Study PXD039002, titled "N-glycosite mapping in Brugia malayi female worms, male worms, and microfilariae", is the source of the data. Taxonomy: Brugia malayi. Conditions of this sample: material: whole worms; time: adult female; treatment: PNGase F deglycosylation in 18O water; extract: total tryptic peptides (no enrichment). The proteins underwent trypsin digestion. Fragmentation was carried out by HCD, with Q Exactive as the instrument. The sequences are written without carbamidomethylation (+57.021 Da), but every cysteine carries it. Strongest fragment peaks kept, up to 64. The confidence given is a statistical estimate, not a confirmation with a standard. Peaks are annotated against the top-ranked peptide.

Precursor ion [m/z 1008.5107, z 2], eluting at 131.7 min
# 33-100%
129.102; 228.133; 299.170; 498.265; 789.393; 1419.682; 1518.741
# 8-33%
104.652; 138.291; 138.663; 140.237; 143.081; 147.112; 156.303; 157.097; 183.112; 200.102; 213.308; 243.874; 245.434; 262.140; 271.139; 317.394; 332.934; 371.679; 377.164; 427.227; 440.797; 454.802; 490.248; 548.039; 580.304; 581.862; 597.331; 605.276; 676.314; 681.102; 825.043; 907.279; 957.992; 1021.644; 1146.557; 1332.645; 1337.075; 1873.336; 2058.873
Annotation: 147.112 (y1 +K) | 262.140 (y2 +D) | 377.164 (y3 +D) | 490.248 (y4 +L) | 605.276 (y5 +D) | 676.314 (y6 +A) | 789.393 (y7 +L) | 1146.557 (y10 +EDI) | 1332.645 (y12 +SV) | 1419.682 (y13 +S) | 1518.741 (y14 +V) | 157.097 (b2 +GV) | 228.133 (b3 +A) | 299.170 (b4 +A) | 427.227 (b5 +Q) | 498.265 (b6 +A) | 597.331 (b7 +V) | 580.304 (b7-NH3) | 129.102 (a2) | 143.081 (AA internal) | 200.102 (AQ internal) | 271.139 (AAQ internal)
ID: GVAAQAVSSVEDILADLDDK [0.99]
PTMs: none
Elemental formula: C85H142N22O34
Calculated mass: 2015.0059 Da
Precursor error: +0.5 ppm
Cleavages seen: 15 of 19
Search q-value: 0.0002
Residues whose order the peaks leave open: G1-V2, S9-V10, E11-I13